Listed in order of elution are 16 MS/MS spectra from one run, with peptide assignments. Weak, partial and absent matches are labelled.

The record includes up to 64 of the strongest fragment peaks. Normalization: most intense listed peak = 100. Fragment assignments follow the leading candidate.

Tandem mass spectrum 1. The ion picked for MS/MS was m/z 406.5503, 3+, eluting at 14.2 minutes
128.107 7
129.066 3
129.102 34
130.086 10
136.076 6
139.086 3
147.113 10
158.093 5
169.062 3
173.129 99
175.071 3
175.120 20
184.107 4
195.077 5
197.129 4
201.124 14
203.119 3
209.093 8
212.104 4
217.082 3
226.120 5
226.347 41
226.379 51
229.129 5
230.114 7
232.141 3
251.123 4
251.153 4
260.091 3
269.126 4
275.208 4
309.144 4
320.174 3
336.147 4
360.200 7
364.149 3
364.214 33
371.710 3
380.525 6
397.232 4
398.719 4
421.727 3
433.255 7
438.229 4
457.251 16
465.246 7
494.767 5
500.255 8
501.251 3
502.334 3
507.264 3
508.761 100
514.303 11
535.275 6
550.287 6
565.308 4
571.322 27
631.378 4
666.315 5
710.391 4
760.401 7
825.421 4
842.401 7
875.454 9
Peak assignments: 175.120 is y1, 514.303 is y4, 364.214 is y6^2, 421.727 is y7^2, 465.246 is y8^2, 508.761 is y9^2, 565.308 is y10^2, 201.124 is b2, 158.093 is y1-NH3, 710.391 is y6-NH3, 825.421 is y7-NH3, 500.255 is y9-NH3^2, 173.129 is a2, 175.071 is SS internal
Top candidate: SISSDGRPLER as its M+1 isotope - probable
Modifications: none | Molecular formula: C49H85N17O19 | Calculated mass: 1215.6208 Da | Backbone bonds with an ion: 7 of 10 | Precursor neutral mass: 1216.629 Da (M+1 peak) | Residues the ladder does not order: G6-R7, P8-E10

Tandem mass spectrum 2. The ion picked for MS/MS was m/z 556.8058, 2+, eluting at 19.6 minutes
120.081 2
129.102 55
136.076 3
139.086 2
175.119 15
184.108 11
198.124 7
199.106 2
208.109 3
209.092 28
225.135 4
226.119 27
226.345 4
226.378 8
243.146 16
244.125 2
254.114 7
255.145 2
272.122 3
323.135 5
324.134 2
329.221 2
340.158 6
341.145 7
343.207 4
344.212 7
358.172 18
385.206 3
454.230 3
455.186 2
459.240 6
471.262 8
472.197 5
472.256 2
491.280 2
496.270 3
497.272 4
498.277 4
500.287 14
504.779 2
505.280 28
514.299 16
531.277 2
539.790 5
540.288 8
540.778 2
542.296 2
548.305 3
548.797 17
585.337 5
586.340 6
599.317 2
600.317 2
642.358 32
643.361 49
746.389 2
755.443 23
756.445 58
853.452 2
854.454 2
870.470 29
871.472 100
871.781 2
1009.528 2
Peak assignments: 175.119 is y1, 514.299 is y4, 756.445 is y6, 599.317 is b5, 497.272 is y4-NH3, 491.280 is y8-NH3^2
Top candidate: NEIKNPEIR - uncertain
Precursor neutral mass: 1111.597 Da

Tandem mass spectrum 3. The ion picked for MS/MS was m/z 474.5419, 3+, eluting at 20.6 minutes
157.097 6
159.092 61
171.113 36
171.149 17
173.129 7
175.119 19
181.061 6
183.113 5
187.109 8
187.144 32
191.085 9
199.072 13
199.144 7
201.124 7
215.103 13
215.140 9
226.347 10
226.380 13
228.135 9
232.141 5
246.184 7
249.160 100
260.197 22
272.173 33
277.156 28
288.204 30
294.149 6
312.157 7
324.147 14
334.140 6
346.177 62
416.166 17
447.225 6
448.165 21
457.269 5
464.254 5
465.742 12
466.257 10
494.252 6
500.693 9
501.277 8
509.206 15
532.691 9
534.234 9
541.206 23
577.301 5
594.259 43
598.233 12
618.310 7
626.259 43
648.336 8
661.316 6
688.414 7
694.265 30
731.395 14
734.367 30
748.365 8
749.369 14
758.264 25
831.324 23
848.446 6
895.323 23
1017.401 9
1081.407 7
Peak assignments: 294.149 is y2, 541.206 is y4, 598.233 is y5, 758.264 is y6, 895.323 is y7, 448.165 is y7^2, 1081.407 is y8, 626.259 is y10^2, 171.113 is b2, 228.135 is b3, 534.234 is y5-CH4SO, 694.265 is y6-CH4SO, 831.324 is y7-CH4SO, 416.166 is y7-CH4SO^2, 1017.401 is y8-CH4SO, 532.691 is y8-NH3^2, 594.259 is y10-CH4SO^2, 494.252 is GIWH internal, 159.092 is imm(W)
Top candidate: AVGIWHC[Carbamidomethyl]GSC[Carbamidomethyl]M[Oxidation]K - secure
Modifications: carbamidomethylation on C7, carbamidomethylation on C10 and oxidation on M11 | Molecular formula: C59H92N18O17S3 | Calculated mass: 1420.6050 Da | Backbone bonds with an ion: 8 of 11 | Protein: Large ribosomal subunit protein eL43 (RPL37A, P61513) | Position in protein: 51-62 | Precursor neutral mass: 1420.604 Da | Residues the ladder does not order: A1-V2, S9-C10, M11-K12

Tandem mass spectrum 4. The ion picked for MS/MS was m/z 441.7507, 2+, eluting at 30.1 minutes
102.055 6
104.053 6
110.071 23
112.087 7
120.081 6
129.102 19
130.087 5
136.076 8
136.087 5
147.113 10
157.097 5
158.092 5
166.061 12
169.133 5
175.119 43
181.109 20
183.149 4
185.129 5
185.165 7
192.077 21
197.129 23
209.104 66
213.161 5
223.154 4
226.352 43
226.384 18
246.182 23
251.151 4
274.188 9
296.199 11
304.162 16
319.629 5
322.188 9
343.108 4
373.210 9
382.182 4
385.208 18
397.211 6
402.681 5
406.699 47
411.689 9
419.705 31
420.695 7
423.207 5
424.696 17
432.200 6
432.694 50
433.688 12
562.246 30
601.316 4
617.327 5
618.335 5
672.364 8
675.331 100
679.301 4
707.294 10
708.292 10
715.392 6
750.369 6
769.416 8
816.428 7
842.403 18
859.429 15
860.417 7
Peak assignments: 147.113 is y1, 373.210 is y3, 601.316 is y5, 672.364 is y6, 769.416 is y7, 385.208 is y7^2, 129.102 is y1-H2O, 130.087 is y1-NH3, 183.149 is a2, 102.055 is imm(E)
Top candidate: IPALDPEK - probable
Modifications: none | Molecular formula: C40H67N9O13 | Calculated mass: 881.4858 Da | Backbone bonds with an ion: 5 of 7 | Protein: Receptor tyrosine-protein kinase erbB-3 (ERBB3, P21860) | Position in protein: 376-383 | Precursor neutral mass: 881.487 Da | Residues the ladder does not order: L4-D5, P6-E7

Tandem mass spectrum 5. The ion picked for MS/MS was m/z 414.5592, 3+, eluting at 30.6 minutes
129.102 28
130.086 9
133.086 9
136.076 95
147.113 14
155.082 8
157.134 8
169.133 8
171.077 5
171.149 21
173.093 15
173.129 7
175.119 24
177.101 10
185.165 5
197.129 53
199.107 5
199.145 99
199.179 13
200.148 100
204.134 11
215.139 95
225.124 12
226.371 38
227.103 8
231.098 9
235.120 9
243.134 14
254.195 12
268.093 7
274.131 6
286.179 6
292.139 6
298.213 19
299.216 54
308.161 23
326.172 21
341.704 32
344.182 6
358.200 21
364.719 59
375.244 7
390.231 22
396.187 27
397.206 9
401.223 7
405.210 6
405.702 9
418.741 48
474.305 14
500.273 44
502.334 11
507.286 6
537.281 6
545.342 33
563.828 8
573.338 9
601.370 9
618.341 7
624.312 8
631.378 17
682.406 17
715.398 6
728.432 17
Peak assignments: 175.119 is y1, 474.305 is y4, 545.342 is y5, 682.406 is y6, 341.704 is y6^2, 390.231 is y7^2, 418.741 is y8^2, 500.273 is y9^2, 243.134 is b2, 225.124 is b2-H2O, 215.139 is a2, 292.139 is GPH internal, 136.076 is imm(Y)
Top candidate: EIYGPHAVSLR - secure
Modifications: none | Molecular formula: C56H88N16O16 | Calculated mass: 1240.6564 Da | Backbone bonds with an ion: 7 of 10 | Protein: Protein mono-ADP-ribosyltransferase PARP8 (PARP8, Q8N3A8) | Position in protein: 163-173 | Precursor neutral mass: 1240.656 Da | Residues the ladder does not order: E1-I2, V8-L10

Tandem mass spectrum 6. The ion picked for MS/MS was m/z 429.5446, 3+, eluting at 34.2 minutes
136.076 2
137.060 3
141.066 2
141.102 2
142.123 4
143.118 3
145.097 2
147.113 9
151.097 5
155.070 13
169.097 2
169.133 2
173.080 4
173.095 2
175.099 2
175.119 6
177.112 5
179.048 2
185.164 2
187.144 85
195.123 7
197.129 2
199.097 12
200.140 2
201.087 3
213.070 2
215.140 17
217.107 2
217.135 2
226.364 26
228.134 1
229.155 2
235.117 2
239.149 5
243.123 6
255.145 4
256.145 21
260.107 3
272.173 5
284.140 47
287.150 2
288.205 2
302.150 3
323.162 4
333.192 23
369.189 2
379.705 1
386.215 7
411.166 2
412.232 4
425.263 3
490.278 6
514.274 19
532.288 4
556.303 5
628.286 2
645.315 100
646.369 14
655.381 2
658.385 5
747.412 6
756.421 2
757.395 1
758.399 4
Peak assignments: 175.119 is y1, 288.205 is y2, 425.263 is y3, 556.303 is y4, 655.381 is y5, 756.421 is y6
Top candidate: C[Carbamidomethyl]PAAMTVMHLR - probable
Modifications: carbamidomethylation on C1 | Molecular formula: C53H91N17O14S3 | Calculated mass: 1285.6094 Da | Backbone bonds with an ion: 6 of 10 | Protein: Polycomb complex protein BMI-1 (BMI1, P35226) | Position in protein: 166-176 | Precursor neutral mass: 1285.612 Da | Residues the ladder does not order: C1-M5

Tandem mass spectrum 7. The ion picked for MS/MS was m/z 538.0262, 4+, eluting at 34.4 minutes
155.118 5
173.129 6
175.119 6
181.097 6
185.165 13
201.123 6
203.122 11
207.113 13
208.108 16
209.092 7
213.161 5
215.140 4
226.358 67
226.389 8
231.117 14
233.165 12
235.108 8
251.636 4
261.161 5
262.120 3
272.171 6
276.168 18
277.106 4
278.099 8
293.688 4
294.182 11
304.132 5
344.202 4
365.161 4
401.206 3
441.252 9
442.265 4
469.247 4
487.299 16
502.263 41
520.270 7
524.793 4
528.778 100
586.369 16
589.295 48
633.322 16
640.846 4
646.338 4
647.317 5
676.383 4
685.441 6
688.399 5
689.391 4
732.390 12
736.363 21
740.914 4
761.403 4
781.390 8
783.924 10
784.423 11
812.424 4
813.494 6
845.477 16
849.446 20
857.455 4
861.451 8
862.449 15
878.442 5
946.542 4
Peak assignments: 175.119 is y1, 272.171 is y2, 487.299 is y4, 586.369 is y5, 293.688 is y5^2, 685.441 is y6, 813.494 is y8, 676.383 is y14^2, 783.924 is y16^2, 857.455 is y17^2, 262.120 is b3, 784.423 is y16^2 isotope
Top candidate: GGFSSFSQATHSAAGAVVSKPR - probable
Modifications: none | Molecular formula: C93H145N29O30 | Calculated mass: 2148.0712 Da | Backbone bonds with an ion: 10 of 21 | Protein: Transmembrane and coiled-coil domains protein 1 (TMCC1, O94876) | Position in protein: 349-370 | Precursor neutral mass: 2148.076 Da | Residues the ladder does not order: G1-F3, S7-Q8, A9-A14, G15-A16, S19-K20

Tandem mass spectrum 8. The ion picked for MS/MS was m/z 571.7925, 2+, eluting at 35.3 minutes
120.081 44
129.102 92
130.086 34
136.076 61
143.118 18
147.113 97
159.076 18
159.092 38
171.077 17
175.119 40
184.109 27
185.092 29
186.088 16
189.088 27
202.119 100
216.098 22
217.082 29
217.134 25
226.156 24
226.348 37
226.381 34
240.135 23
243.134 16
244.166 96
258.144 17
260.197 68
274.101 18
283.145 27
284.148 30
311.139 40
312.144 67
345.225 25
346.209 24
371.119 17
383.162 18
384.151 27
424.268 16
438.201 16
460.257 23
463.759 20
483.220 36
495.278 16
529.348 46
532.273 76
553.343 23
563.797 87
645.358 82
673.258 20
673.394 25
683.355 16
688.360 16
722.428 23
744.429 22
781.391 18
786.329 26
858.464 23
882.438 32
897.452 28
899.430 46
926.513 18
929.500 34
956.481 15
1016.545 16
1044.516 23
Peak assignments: 147.113 is y1, 244.166 is y2, 722.428 is y6, 926.513 is y8, 463.759 is y8^2, 217.082 is b2, 274.101 is b3, 673.258 is b6, 899.430 is b8, 129.102 is y1-H2O, 130.086 is y1-NH3, 226.156 is y2-H2O, 189.088 is a2, 120.081 is imm(F)
Top candidate: SEGFHDILPK - probable
Modifications: none | Molecular formula: C52H79N13O16 | Calculated mass: 1141.5768 Da | Backbone bonds with an ion: 6 of 9 | Protein: MAP7 domain-containing protein 3 (MAP7D3, Q8IWC1) | Position in protein: 860-869 | Precursor neutral mass: 1141.570 Da | Residues the ladder does not order: S1-E2, H5-D6

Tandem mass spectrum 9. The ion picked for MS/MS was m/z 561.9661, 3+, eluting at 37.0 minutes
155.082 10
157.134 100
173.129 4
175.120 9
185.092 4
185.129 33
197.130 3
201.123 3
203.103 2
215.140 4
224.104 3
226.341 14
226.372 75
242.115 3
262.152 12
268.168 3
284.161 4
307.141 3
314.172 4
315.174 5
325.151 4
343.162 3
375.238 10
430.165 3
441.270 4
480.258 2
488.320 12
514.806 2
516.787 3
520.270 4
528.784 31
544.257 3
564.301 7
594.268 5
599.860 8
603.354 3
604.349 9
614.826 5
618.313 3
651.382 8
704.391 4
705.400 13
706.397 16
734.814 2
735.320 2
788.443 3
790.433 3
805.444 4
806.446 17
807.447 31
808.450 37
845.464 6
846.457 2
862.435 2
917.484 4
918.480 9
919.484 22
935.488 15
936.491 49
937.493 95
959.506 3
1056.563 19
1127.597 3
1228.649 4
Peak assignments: 175.120 is y1, 262.152 is y2, 375.238 is y3, 488.320 is y4, 651.382 is y5, 788.443 is y6, 845.464 is y7, 959.506 is y8, 480.258 is y8^2, 1056.563 is y9, 528.784 is y9^2, 1127.597 is y10, 564.301 is y10^2, 1228.649 is y11, 614.826 is y11^2, 155.082 is b2, 242.115 is b3, 343.162 is b4, 520.270 is y9-NH3^2, 224.104 is b3-H2O, 325.151 is b4-H2O
Top candidate: GPSTLTAPNGHYILSR - secure
Modifications: none | Molecular formula: C74H118N22O23 | Calculated mass: 1682.8740 Da | Backbone bonds with an ion: 14 of 15 | Protein: Insulin receptor substrate 1 (IRS1, P35568) | Position in protein: 472-487 | Precursor neutral mass: 1682.876 Da | Residues the ladder does not order: G1-P2

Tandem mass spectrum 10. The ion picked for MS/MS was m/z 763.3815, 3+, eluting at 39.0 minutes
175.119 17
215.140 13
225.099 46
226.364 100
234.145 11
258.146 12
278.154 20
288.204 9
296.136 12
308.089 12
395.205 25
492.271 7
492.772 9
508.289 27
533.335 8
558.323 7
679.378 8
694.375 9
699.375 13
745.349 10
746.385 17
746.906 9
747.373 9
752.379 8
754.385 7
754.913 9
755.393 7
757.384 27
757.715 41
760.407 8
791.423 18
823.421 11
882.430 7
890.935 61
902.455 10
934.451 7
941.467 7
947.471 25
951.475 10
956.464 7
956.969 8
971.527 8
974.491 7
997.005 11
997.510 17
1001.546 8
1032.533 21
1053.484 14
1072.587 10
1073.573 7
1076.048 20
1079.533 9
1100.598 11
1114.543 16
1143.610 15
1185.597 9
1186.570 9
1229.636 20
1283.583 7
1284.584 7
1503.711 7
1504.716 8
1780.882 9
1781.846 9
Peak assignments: 278.154 is y2, 890.935 is y15^2, 947.471 is y16^2, 997.005 is y17^2, 1032.533 is y18^2, 1076.048 is y19^2, 225.099 is b2, 296.136 is b3, 395.205 is b4, 508.289 is b5, 956.464 is b17^2, 882.430 is y15-NH3^2, 757.384 is precursor-H2O^3, 757.715 is precursor-NH3^3, 258.146 is SAV internal, 956.969 is b17^2 isotope, 997.510 is y17^2 isotope
Top candidate: HSAVIPPSYRPTPDYETVMK - probable
Modifications: none | Molecular formula: C103H158N26O31S | Calculated mass: 2287.1307 Da | Backbone bonds with an ion: 7 of 19 | Protein: Tyrosine-protein phosphatase non-receptor type 21 (PTPN21, Q16825) | Position in protein: 437-456 | Precursor neutral mass: 2287.123 Da | Residues the ladder does not order: P6-T17, M19-K20

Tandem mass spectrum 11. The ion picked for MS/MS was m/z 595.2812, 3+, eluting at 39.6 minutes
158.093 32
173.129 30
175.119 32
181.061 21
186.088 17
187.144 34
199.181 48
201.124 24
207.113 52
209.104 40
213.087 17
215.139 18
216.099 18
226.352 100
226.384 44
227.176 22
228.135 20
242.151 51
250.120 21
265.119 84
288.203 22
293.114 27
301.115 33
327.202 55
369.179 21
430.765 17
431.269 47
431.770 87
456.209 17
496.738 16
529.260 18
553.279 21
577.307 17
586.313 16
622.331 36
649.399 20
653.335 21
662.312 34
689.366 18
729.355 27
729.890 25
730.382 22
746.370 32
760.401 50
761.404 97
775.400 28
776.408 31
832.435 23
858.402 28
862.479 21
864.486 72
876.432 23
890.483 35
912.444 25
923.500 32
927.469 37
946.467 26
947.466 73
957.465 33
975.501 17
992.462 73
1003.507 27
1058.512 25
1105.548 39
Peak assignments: 832.435 is y7, 992.462 is y8, 496.738 is y8^2, 1105.548 is y9, 553.279 is y9^2, 653.335 is y11^2, 746.370 is y13^2, 293.114 is b2, 265.119 is a2
Top candidate: YEDASLIC[Carbamidomethyl]SHYQGIK - probable
Modifications: carbamidomethylation on C8 | Molecular formula: C78H118N20O26S | Calculated mass: 1782.8247 Da | Backbone bonds with an ion: 5 of 14 | Protein: Protein GREB1 (GREB1, Q4ZG55) | Position in protein: 1419-1433 | Precursor neutral mass: 1782.822 Da | Residues the ladder does not order: Y1-E2, D3-A4, S5-L6, S9-K15

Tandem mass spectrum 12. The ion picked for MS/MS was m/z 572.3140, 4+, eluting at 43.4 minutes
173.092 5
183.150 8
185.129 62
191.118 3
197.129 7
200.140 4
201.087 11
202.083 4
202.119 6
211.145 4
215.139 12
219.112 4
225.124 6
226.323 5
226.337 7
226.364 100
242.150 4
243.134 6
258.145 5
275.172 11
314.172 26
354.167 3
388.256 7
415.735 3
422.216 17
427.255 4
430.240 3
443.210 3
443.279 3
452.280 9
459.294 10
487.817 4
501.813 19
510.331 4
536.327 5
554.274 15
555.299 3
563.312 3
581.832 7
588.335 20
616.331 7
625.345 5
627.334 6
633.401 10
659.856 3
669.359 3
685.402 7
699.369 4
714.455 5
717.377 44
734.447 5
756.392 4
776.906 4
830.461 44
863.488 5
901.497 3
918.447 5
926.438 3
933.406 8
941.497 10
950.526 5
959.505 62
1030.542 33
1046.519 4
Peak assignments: 633.401 is y5, 734.447 is y6, 863.488 is y7, 950.526 is y8, 452.280 is b8^2, 501.813 is b9^2, 581.832 is b10^2, 625.345 is b11^2, 776.906 is b14^2, 554.274 is y10-NH3^2, 443.279 is b8-H2O^2, 616.331 is b11-H2O^2, 659.856 is b12-H2O^2
Top candidate: RPRPPVLSVC[Carbamidomethyl]SSSETPYLLK - probable
Modifications: carbamidomethylation on C10 | Molecular formula: C101H168N28O30S | Calculated mass: 2285.2202 Da | Backbone bonds with an ion: 8 of 19 | Protein: Zinc finger and BTB domain-containing protein 21 (ZBTB21, Q9ULJ3) | Position in protein: 274-293 | Precursor neutral mass: 2285.227 Da | Residues the ladder does not order: R1-S8, P16-K20
Likely interfering peptide: LAELEEALQK (2+, m/z 572.32): 185.129 is b2, 275.172 is y2, 314.172 is b3, 388.256 is y3, 427.255 is b4, 459.294 is y4, 588.335 is y5, 717.377 is y6, 830.461 is y7, 959.505 is y8, 1030.542 is y9

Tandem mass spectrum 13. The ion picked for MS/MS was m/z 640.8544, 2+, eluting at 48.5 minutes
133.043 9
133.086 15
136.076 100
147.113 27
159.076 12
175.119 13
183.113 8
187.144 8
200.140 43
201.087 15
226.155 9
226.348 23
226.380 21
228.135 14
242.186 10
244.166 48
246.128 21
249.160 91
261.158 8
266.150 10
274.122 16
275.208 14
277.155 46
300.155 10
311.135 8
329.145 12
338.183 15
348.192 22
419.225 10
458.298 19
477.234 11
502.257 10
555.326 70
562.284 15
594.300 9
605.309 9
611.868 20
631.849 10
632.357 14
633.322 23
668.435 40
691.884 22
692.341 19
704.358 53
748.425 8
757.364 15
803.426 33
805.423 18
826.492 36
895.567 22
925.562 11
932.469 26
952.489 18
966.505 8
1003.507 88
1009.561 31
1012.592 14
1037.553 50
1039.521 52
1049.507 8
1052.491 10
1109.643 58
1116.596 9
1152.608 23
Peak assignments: 147.113 is y1, 261.158 is y2, 419.225 is y4, 605.309 is y5, 692.341 is y6, 805.423 is y7, 952.489 is y8, 1039.521 is y9, 1152.608 is y10, 242.186 is b2, 1116.596 is b10-H2O, 631.849 is precursor-H2O^2, 348.192 is LSF internal
Top candidate: KLSFLSWGTNK - secure
Modifications: none | Molecular formula: C60H93N15O16 | Calculated mass: 1279.6925 Da | Backbone bonds with an ion: 9 of 10 | Precursor neutral mass: 1279.694 Da | Residues the ladder does not order: G8-T9

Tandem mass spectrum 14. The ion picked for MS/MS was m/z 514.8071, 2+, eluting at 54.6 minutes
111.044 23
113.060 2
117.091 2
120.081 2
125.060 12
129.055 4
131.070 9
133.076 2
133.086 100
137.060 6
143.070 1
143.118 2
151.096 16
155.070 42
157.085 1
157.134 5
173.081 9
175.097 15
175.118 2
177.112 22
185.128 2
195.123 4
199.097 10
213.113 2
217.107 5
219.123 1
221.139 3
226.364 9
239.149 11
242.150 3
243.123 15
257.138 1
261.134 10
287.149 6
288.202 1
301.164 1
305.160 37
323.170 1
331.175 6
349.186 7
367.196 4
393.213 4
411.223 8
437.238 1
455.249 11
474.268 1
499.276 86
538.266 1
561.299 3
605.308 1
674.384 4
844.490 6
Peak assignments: 175.118 is y1, 474.268 is y4, 561.299 is y5, 674.384 is y6, 844.490 is y8, 185.128 is b2, 242.150 is b3, 157.134 is a2
Top candidate: ALGLLSAVER - probable
Modifications: none | Molecular formula: C45H81N13O14 | Calculated mass: 1027.6026 Da | Backbone bonds with an ion: 6 of 9 | Protein: DENN domain-containing protein 4B (DENND4B, O75064) | Position in protein: 294-303 | Precursor neutral mass: 1027.600 Da | Residues the ladder does not order: A1-L2, A7-E9

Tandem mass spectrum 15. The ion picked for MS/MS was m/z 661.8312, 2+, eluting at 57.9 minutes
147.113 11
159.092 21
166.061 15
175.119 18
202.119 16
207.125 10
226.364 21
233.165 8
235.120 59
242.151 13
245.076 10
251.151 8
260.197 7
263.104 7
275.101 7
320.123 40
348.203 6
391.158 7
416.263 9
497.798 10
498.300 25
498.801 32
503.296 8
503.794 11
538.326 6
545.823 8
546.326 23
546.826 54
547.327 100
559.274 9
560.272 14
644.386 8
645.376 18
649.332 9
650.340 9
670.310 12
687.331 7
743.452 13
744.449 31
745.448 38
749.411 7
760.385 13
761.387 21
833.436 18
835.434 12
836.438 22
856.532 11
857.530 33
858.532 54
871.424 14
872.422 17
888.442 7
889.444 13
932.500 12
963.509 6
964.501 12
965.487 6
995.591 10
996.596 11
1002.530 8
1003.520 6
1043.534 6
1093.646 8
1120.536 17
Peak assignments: 147.113 is y1, 260.197 is y2, 833.436 is y6, 932.500 is y7, 263.104 is b2, 391.158 is b3, 1043.534 is y8-NH3, 159.092 is imm(W)
Top candidate: FDQVC[Carbamidomethyl]QWVLK - probable
Modifications: carbamidomethylation on C5 | Molecular formula: C61H91N15O16S | Calculated mass: 1321.6489 Da | Backbone bonds with an ion: 5 of 9 | Protein: Serine/threonine-protein kinase mTOR (MTOR, P42345) | Position in protein: 370-379 | Precursor neutral mass: 1321.648 Da | Residues the ladder does not order: F1-D2, C5-V8

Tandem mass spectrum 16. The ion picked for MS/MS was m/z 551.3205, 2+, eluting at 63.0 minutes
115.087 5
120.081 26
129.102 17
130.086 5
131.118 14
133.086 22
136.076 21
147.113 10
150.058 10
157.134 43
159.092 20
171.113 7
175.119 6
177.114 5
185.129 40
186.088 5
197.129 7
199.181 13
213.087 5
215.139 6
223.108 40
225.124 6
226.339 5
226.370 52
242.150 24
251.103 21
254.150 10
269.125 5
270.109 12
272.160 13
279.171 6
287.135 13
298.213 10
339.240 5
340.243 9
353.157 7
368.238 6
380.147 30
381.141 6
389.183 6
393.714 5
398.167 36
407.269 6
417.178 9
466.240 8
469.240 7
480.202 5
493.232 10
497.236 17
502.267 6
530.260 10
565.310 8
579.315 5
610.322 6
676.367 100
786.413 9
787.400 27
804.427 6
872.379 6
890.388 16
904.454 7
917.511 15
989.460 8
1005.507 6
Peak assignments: 147.113 is y1, 407.269 is y3, 579.315 is y5, 676.367 is y6, 804.427 is y7, 917.511 is y8, 185.129 is b2, 298.213 is b3, 129.102 is y1-H2O, 130.086 is y1-NH3, 786.413 is y7-H2O, 787.400 is y7-NH3, 393.714 is y7-H2O^2, 157.134 is a2, 270.109 is PGD internal, 398.167 is QPGD internal, 417.178 is PGDF internal, 530.260 is PGDFL internal, 120.081 is imm(F)
Top candidate: ALLQPGDFLK - secure
Modifications: none | Molecular formula: C52H84N12O14 | Calculated mass: 1100.6230 Da | Backbone bonds with an ion: 6 of 9 | Protein: Pleckstrin homology domain-containing family G member 5 (PLEKHG5, O94827) | Position in protein: 414-423 | Precursor neutral mass: 1100.626 Da | Residues the ladder does not order: A1-L2, G6-D7, F8-L9

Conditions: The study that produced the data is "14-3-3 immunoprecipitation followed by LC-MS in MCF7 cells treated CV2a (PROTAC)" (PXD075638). Species of origin: Homo sapiens. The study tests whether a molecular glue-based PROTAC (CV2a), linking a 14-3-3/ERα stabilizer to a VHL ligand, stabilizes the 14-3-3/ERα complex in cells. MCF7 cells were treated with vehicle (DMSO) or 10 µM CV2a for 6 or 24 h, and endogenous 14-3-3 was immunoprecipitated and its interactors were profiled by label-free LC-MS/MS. Conditions of this sample: strain: MCF7; material: cells; extract: pan-14-3-3 immunoprecipitation. The protease here was trypsin. Peptides were fragmented with HCD and the spectra were recorded on Orbitrap Exploris 480.